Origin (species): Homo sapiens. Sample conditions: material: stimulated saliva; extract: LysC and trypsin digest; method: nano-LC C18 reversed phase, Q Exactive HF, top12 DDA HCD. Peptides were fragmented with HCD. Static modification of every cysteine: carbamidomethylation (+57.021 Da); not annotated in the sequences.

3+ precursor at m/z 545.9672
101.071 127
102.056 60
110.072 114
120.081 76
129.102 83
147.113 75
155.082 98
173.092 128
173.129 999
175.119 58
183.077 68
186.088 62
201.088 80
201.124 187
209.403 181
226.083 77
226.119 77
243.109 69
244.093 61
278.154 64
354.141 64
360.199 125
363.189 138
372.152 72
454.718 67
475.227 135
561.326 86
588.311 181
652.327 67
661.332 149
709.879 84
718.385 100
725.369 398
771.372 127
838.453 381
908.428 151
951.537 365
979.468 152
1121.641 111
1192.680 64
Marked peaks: 102.056 -> imm. E | 110.072 -> imm. H | 173.129 -> a2 | 175.119 -> y1 | 186.088 -> internal NA | 201.124 -> b2 | 226.083 -> internal EN-H2O | 243.109 -> internal NAG | 244.093 -> internal EN | 360.199 -> y3 | 363.189 -> y6++ | 372.152 -> internal ENAG | 475.227 -> y4 | 561.326 -> y10++ | 588.311 -> y5 | 709.879 -> y13-NH3++ | 718.385 -> y13++ | 725.369 -> y6 | 838.453 -> y7 | 951.537 -> y8 | 1121.641 -> y10 | 1192.680 -> y11
Proposed sequence: TVENAGIILHIDNAR (0.99)
Modifications: none; Formula: C70H118N22O23; Error: +3.5 ppm; Intensity explained: 68%; Bond coverage: 10 of 14; Protein match: Keratin, type I cytoskeletal 24 (KRT24, Q2M2I5); Species: Homo sapiens; Precursor neutral mass: 1634.880 Da